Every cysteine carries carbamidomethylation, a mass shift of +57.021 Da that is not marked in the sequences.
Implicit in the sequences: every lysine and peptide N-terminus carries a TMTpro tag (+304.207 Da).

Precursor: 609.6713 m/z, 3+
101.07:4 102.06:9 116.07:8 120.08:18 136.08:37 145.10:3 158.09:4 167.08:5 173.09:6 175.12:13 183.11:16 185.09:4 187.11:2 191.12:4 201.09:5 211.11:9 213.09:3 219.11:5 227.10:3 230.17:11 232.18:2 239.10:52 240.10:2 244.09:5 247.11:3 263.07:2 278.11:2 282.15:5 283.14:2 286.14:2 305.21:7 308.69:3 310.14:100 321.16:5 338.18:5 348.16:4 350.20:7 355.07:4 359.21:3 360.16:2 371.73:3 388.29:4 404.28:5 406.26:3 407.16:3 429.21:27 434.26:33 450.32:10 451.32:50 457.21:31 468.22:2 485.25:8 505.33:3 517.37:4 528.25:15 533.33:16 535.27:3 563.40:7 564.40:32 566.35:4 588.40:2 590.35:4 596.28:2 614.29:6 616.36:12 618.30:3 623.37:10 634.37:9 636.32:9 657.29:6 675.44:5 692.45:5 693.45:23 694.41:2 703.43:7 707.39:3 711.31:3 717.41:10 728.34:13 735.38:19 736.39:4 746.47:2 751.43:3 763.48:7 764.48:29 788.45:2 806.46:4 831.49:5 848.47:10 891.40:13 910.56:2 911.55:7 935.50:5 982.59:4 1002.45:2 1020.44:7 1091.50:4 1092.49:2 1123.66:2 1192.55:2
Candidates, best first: {"DDTVILDGAGDK": "highly likely"}
Chemical formula: C66[13C]14H133N15[15N]4O28 | Theoretical neutral mass: 1825.9919 Da | Precursor error: +0.1 ppm | Observed mass: 1825.992 Da | Order taken from the database: D1-D2, L6-D7
Fragment assignments: 451.32 y1, 566.35 y2, 623.37 y3, 694.41 y4, 751.43 y5, 535.27 b2, 636.32 b3, 735.38 b4, 848.47 b5, 618.30 b3-H2O, 707.39 a4, 305.21 cleaved tag
Probably co-isolated: EVTTAEYNEFYR, 3+, precursor 609.30. Ions: 175.12 y1, 338.18 y2, 485.25 y3, 533.33 b2, 614.29 y4, 634.37 b3, 728.34 y5, 806.46 b5, 891.40 y6, 935.50 b6, 1020.44 y7

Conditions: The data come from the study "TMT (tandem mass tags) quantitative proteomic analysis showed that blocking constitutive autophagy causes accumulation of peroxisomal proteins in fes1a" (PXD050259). The sample was prepared from Arabidopsis thaliana. Experimental condition: material: seedlings; medium: MS solid medium. Protease used: trypsin. Fragmentation was carried out by HCD, with Q Exactive HF as the instrument.